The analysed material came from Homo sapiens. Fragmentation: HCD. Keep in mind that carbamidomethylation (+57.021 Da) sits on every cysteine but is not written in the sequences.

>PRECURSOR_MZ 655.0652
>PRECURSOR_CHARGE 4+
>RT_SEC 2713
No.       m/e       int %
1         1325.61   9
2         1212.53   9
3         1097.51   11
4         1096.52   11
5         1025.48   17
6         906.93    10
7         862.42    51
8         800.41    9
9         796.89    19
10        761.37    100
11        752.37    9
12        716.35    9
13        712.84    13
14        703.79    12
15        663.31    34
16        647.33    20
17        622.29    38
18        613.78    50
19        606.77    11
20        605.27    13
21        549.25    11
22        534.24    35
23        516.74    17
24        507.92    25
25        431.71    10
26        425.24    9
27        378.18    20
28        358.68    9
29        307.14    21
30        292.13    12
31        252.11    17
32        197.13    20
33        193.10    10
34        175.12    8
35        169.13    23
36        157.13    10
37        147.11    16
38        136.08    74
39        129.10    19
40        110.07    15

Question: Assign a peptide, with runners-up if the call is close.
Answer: {"NHPGQISAGYAPVLDCHTAHIACK": "99%"}

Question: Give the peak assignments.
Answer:
  761.37 y_13²⁺
  136.08 imm. Y
  862.42 b_9
  534.24 b_5
  663.31 y_11²⁺
  507.92 y_13³⁺
  169.13 int(PV-CO)
  307.14 y_2
  378.18 y_3
  197.13 int(PV)
  647.33 b_6
  796.89 y_14²⁺
  129.10 y_1-H2O
  1025.48 b_10
  252.11 b_2
  147.11 y_1
  110.07 imm. H
  712.84 y_12²⁺
  292.13 int(AGY)
  1097.51 b_11 M+1
  1096.52 b_11
  549.25 y_9²⁺
  606.77 y_10²⁺
  906.93 y_16²⁺
  431.71 b_9²⁺
  1325.61 y_11
  752.37 b_15-NH3²⁺
  358.68 b_7-H2O²⁺
  1212.53 y_10
  800.41 y_7
  425.24 int(PVLD)
  716.35 b_7-H2O

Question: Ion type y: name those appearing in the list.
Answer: y1, y2, y3, y7, y9, y10, y11, y12, y13, y14 and y16.

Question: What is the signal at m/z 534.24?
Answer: m/z 534.24 is labelled b_5, which refers to the first 5 residues (NHPGQ), charge 1+.

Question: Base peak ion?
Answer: m/z 761.37 = y_13²⁺; the last 13 residues (PVLDCHTAHIACK), charge 2+.